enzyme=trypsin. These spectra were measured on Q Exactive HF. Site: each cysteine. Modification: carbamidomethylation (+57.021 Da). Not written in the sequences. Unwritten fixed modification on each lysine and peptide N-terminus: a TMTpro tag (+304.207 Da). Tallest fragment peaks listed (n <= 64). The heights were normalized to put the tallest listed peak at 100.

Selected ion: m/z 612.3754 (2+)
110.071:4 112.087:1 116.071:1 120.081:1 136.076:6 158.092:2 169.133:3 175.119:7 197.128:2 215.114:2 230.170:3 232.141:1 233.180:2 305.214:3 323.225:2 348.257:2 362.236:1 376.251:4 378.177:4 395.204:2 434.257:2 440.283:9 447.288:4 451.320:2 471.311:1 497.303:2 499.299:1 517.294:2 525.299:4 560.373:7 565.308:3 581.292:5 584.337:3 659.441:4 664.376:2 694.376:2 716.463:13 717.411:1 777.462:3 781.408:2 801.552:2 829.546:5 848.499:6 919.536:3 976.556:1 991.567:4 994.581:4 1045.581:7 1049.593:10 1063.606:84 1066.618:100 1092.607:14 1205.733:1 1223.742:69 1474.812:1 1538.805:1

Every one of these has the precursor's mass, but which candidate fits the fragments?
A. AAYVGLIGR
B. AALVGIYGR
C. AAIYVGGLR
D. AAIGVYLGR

Answer: B (AALVGIYGR). Tally of matched b and y ions: 6 for A, 13 for B, 7 for C and 9 for D.

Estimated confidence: very high
Annotated peaks: y1 (175.12), y2 (232.14), y3 (395.20), y5 (565.31), y6 (664.38), y7 (777.46), y8 (848.50), b1 (376.25), b2 (447.29), b3 (560.37), b4 (659.44), b5 (716.46), b6 (829.55), y1-NH3 (158.09), y2-NH3 (215.11), y3-NH3 (378.18), a1 (348.26), a6 (801.55), precursor (1223.74), imm R-NH3 (112.09), imm Y (136.08), whole tag (305.21)